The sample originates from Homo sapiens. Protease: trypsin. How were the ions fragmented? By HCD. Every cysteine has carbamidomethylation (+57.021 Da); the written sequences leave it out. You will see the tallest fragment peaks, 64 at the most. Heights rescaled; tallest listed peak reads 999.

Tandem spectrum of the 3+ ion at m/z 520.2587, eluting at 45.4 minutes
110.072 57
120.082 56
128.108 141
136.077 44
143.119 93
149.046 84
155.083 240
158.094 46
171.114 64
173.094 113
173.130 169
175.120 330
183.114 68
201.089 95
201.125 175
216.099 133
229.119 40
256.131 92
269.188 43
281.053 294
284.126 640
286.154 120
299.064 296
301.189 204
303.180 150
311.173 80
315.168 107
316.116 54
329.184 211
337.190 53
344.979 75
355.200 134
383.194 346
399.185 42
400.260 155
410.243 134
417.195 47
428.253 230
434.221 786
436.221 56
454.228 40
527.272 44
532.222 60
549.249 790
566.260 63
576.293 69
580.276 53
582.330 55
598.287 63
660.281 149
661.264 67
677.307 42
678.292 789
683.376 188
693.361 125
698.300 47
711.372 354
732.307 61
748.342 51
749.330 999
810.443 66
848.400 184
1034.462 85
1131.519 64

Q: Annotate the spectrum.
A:
749.330,y6
549.249,y4
678.292,y5
434.221,y3
284.126,int PGE
711.372,b8
383.194,int PGEV
175.120,y1
155.083,int PG
428.253,b5
329.184,int TGGI
683.376,a8
848.400,y7
201.125,b2
173.130,a2
400.260,a5
303.180,y2
660.281,y5-18
410.243,b5-18
216.099,int TGG
693.361,b8-18
286.154,y2-17
173.094,int AQ[Deamidated]-28
315.168,b4
201.089,int AQ[Deamidated]
143.119,int GI-28
1034.462,y9
183.114,b2-18
661.264,y5-17
810.443,b9
171.114,int GI
1131.519,y10
566.260,y10^2
732.307,y6-17
532.222,y4-17
582.330,b7
316.116,int AQ[Deamidated]D
417.195,y3-17
158.094,y1-17
229.119,int EV

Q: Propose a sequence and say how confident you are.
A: VTGGIPGEVAQ[Deamidated]DMQR (0.99)

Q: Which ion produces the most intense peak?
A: The ion observed at m/z 749.330 is y6. It represents the last 6 residues (AQDMQR), charge 1+.

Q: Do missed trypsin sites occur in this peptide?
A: Missed sites: 0.